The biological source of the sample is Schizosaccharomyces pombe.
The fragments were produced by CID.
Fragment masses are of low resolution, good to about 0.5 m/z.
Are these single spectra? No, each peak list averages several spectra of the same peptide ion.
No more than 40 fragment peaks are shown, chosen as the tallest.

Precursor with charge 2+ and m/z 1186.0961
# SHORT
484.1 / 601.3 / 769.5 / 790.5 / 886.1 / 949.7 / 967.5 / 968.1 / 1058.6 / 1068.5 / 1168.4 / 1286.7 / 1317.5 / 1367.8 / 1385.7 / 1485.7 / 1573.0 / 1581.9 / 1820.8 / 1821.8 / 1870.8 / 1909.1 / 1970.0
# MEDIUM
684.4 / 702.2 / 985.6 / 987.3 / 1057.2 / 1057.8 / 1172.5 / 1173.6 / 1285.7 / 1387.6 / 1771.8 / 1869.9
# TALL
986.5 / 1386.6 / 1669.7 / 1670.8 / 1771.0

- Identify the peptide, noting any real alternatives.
  EC[Carbamidomethyl]IVVTPSVTIDAPVTSYTYR, 0.99

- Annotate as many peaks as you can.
  484.1 -> b(4)-H2O | 601.3 -> b(5) | 684.4 -> b(6)-H2O | 702.2 -> b(6) | 790.5 -> y(6) | 886.1 -> y(16)(2+) | 967.5 -> b(9)-H2O | 985.6 -> b(9) | 986.5 -> y(8) | 1057.8 -> y(9) | 1068.5 -> b(10)-H2O | 1172.5 -> y(10) | 1173.6 -> y(10) iso1 | 1285.7 -> y(11) | 1286.7 -> y(11) iso1 | 1367.8 -> b(13)-H2O | 1385.7 -> b(13) | 1386.6 -> y(12) | 1387.6 -> y(12) iso1 | 1485.7 -> y(13) | 1573.0 -> y(14) | 1581.9 -> b(15) | 1669.7 -> y(15) | 1670.8 -> y(15) iso1 | 1771.0 -> y(16) | 1771.8 -> y(16) iso1 | 1869.9 -> y(17) | 1870.8 -> y(17) iso1

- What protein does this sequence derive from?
  L-2-aminoadipate reductase (lys1, P40976), residues 296 to 316.

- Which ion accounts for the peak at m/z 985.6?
  It is b(9) at m/z 985.6: the first 9 residues (ECIVVTPSV), charge 1+.